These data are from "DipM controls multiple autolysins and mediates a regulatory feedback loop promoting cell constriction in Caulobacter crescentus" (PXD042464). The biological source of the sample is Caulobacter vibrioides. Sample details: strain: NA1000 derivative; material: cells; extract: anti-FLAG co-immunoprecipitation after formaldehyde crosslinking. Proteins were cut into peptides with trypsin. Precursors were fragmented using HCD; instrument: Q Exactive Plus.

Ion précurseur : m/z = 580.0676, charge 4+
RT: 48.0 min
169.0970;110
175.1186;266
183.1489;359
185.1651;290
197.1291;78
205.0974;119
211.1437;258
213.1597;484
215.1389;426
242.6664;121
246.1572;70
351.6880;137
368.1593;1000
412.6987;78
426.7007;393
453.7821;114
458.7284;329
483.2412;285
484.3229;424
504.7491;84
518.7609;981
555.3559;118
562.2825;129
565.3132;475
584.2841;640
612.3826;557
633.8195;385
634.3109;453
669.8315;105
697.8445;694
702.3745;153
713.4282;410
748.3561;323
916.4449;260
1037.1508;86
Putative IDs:
#1 SRIDGGEHLAMVAGPLTGAPLVR (high)
Modifications: none | Calculated mass: 2316.2372 Da | Precursor mass error: +1.7 ppm | Explained intensity: 65% | Organism: Caulobacter vibrioides
Peaks accounted for: b10^2 (518.7609) | b14^2 (697.8445) | b11^2 (584.2841) | y6 (612.3826) | internal-LV (213.1597) | internal-LT (215.1389) | y4 (484.3229) | y7 (713.4282) | b8^2 (426.7007) | b12^2 (633.8195) | internal-PL-CO (183.1489) | internal-LV-CO (185.1651) | b9^2 (483.2412) | y1 (175.1186) | internal-PL (211.1437) | y4^2 (242.6664) | y5 (555.3559) | internal-AP (169.0970) | internal-LT-H2O (197.1291)